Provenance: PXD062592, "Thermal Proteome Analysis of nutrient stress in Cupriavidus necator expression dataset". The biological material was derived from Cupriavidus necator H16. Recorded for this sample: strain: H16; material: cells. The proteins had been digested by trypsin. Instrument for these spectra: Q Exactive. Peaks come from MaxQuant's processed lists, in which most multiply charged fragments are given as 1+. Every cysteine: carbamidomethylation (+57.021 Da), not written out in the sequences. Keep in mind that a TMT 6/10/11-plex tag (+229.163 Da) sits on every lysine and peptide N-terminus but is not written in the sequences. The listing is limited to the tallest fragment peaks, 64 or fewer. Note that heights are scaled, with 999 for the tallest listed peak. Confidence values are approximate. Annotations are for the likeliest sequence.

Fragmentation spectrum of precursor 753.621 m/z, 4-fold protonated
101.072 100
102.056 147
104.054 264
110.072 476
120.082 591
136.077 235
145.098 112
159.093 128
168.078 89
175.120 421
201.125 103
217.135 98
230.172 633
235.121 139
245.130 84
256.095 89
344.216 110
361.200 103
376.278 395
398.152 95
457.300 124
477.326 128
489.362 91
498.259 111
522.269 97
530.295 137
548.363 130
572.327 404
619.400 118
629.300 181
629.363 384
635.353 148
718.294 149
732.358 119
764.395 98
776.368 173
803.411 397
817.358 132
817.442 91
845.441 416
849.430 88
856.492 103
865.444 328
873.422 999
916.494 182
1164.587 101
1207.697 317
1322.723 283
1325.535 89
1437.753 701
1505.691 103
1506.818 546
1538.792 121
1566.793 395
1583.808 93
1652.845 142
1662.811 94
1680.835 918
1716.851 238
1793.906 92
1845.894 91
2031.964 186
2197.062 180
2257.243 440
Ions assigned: imm. Q = 101.072 | imm. E = 102.056 | imm. M = 104.054 | imm. H = 110.072 | imm. F = 120.082 | imm. W = 159.093 | y1 = 175.120 | whole tag = 230.172 | b2 = 344.216 | y2 = 361.200 | b3 = 457.300 | y3 = 498.259 | b4 = 572.327 | y4 = 629.300 | y5 = 776.368 | y6 = 873.422
Peptide call: GGLDFM(+15.99)KDDENINSQPFMHWR
Certainty: 0.85
Modifications: oxidation on M6 | Explained intensity: 33% | Measured neutral mass: 3010.455 Da